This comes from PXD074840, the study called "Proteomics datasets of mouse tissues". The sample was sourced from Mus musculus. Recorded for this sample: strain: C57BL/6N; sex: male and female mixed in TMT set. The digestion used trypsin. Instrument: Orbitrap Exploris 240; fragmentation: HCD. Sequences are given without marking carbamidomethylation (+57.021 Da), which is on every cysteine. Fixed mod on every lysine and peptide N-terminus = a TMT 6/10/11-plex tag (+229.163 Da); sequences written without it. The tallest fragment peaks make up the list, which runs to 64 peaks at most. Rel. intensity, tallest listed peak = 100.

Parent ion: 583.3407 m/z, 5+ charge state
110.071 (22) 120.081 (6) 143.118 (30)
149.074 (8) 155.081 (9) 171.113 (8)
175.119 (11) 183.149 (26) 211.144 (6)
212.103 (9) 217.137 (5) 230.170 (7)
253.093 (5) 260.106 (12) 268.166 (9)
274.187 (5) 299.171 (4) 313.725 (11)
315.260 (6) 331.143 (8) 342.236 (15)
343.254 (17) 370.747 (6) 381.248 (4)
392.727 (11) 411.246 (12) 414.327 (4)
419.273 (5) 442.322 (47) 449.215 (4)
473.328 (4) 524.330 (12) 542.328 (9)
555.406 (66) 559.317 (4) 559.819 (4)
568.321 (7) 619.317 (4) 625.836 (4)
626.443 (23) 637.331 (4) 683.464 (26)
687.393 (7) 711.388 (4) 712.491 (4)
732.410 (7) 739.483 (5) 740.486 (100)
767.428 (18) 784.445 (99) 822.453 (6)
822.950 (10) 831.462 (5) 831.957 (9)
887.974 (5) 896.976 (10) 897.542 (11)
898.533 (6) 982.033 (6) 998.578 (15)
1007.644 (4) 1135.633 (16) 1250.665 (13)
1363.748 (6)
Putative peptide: LVLAGGPLGIMQAVLDHTIPYLHVR
Confidence in the match: 99%
Mods: only the fixed ones; Molecular formula: C132[13C]4H223N34[15N]O33S; Precursor mass error: -0.1 ppm; Bonds covered: 21 of 24; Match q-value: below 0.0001; Precursor neutral mass: 2911.667 Da; Order not fixed by the main ion series: P7-L8, A13-V14, T18-I19
Matched peaks:
740.486	b6
784.445	y6
555.406	b3
442.322	b2
143.118	internal LG-CO
683.464	b5
183.149	internal PL-CO
626.443	b4
110.071	H immonium
767.428	y13++
343.254	b1
1135.633	y9
998.578	y8
1250.665	y10
411.246	y3
524.330	y4
260.106	internal MQ
392.727	y6++
175.119	y1
822.950	y14-NH3++
896.976	y15++
212.103	internal GGP
268.166	internal GPL
155.081	internal GP
331.143	internal MQA
171.113	internal LG
568.321	y9++
687.393	y5
230.170	intact tag
1363.748	y11
315.260	a1
211.144	internal PL
822.453	y14-H2O++
982.033	y17++
274.187	y2
253.093	internal DH
887.974	y15-H2O++
831.462	y14++
299.171	internal QAV
559.819	y9-H2O++ isotope
381.248	internal PLGI
1007.644	b9
559.317	y9-H2O++
414.327	a2
625.836	y10++
712.491	a6